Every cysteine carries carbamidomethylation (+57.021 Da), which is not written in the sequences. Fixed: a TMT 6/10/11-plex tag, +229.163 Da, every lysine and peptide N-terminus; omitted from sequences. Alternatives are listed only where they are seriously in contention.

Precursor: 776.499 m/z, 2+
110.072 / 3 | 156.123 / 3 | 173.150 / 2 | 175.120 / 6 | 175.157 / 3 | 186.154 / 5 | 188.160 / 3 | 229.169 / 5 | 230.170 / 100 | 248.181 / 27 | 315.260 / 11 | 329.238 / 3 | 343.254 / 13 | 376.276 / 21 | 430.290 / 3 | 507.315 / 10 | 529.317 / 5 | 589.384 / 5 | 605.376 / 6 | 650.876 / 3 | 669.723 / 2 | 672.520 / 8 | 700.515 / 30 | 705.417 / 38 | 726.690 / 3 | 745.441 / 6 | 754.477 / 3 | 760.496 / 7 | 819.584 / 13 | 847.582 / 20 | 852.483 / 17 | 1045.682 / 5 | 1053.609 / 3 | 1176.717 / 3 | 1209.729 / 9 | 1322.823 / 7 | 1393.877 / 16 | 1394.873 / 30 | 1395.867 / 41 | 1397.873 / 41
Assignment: IKFPTMK [near certain, 98%]
Modifications: only the fixed ones | Elemental formula: C65[13C]12H129N12[15N]3O15S | Theoretical neutral mass: 1550.9827 Da | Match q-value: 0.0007 | Organism: Homo sapiens | Residues whose order the peaks leave open: P4-T5
Labelled peaks:
110.072 / 3 unassigned | 156.123 / 3 unassigned | 173.150 / 2 unassigned | 175.120 / 6 unassigned | 175.157 / 3 unassigned | 186.154 / 5 unassigned | 188.160 / 3 unassigned | 229.169 / 5 unassigned | 230.170 / 100 cleaved tag | 248.181 / 27 unassigned | 315.260 / 11 a1 | 329.238 / 3 unassigned | 343.254 / 13 b1 | 376.276 / 21 y1 | 430.290 / 3 unassigned | 507.315 / 10 y2 | 529.317 / 5 unassigned | 589.384 / 5 unassigned | 605.376 / 6 y6 2+ | 650.876 / 3 unassigned | 669.723 / 2 unassigned | 672.520 / 8 a2 | 700.515 / 30 b2 | 705.417 / 38 y4 | 726.690 / 3 unassigned | 745.441 / 6 unassigned | 754.477 / 3 unassigned | 760.496 / 7 unassigned | 819.584 / 13 a3 | 847.582 / 20 b3 | 852.483 / 17 y5 | 1045.682 / 5 b5 | 1053.609 / 3 unassigned | 1176.717 / 3 b6 | 1209.729 / 9 y6 | 1322.823 / 7 unassigned | 1393.877 / 16 unassigned | 1394.873 / 30 unassigned | 1395.867 / 41 unassigned | 1397.873 / 41 unassigned

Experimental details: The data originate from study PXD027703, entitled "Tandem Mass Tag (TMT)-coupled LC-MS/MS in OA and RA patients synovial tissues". Sample species: Homo sapiens. Sample conditions: run type: fraction series; material: synovial tissue; mixed groups: rheumatoid arthritis pools and osteoarthritis pools; extract: high pH reversed-phase peptide fraction. The digest was prepared with trypsin. Data were collected with HCD fragmentation on Q Exactive.